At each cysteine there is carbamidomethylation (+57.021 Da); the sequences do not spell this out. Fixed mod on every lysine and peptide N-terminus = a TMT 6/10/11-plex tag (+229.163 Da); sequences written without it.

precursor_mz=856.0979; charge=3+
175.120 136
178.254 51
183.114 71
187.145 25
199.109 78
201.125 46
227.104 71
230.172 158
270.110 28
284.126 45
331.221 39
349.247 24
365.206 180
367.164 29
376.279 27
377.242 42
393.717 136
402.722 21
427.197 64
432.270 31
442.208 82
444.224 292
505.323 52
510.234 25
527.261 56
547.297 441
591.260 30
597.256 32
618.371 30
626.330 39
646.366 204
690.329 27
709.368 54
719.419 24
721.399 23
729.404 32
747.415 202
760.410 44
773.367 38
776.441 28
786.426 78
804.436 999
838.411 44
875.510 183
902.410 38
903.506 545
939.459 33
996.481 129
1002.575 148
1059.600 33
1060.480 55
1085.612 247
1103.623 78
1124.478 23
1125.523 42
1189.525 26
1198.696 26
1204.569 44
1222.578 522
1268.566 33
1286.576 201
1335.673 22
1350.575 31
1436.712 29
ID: TTDVTGVVTLPEGTEM(+15.99)VM(+15.99)PGDR, very high
Modifications: oxidation on M16 and oxidation on M18
Molecular formula: C104[13C]4H181N26[15N]O40S2
Calculated monoisotopic mass: 2565.2505 Da
Intensity explained: 73%
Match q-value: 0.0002
Organism: Desulfitobacterium hafniense
Neutral mass: 2565.272 Da
Ions assigned: 804.436 [b(6)+] | 903.506 [b(7)+] | 547.297 [b(3)+] | 444.224 [y(4)+] | 1085.612 [b(9)-H2O+] | 646.366 [b(4)+] | 747.415 [b(5)+] | 1286.576 [y(12)-CH4SO+] | 875.510 [a(7)+] | 230.172 [intact tag] | 1002.575 [b(8)+] | 175.120 [y(1)+] | 199.109 [int PE-CO] | 786.426 [b(6)-H2O+] | 1103.623 [b(9)+] | 183.114 [int VT-H2O] | 227.104 [int PE] | 427.197 [y(4)-NH3+] | 527.261 [y(5)-CH4SO+] | 1060.480 [y(10)-CH4SO+] | 201.125 [int VT] | 284.126 [int PEG] | 626.330 [y(6)-CH4SO+] | 331.221 [b(1)+] | 773.367 [y(7)-CH4SO+] | 902.410 [y(8)-CH4SO+] | 729.404 [b(5)-H2O+] | 1350.575 [y(12)+] | 432.270 [b(2)+] | 618.371 [a(4)+] | 591.260 [y(5)+] | 776.441 [a(6)+] | 270.110 [int PGD] | 690.329 [y(6)+] | 1189.525 [y(11)-CH4SO+] | 1198.696 [b(10)-H2O+] | 719.419 [a(5)+] | 1124.478 [y(10)+]

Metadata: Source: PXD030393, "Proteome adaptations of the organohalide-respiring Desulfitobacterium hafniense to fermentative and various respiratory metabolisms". Sampled organism(s): Desulfitobacterium hafniense DCB-2. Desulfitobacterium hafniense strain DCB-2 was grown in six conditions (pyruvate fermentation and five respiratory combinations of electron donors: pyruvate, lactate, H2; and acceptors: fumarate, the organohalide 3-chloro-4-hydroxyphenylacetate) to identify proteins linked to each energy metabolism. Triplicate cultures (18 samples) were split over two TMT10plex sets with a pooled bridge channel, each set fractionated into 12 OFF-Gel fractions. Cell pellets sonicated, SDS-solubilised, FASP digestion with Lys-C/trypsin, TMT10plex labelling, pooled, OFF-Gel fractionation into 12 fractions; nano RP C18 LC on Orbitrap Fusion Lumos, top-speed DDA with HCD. Conditions of this sample: strain: DCB-2; material: cells; extract: OFF-Gel peptide fraction; fraction: 01. Protease: trypsin. Data were collected with HCD fragmentation on Orbitrap Fusion Lumos.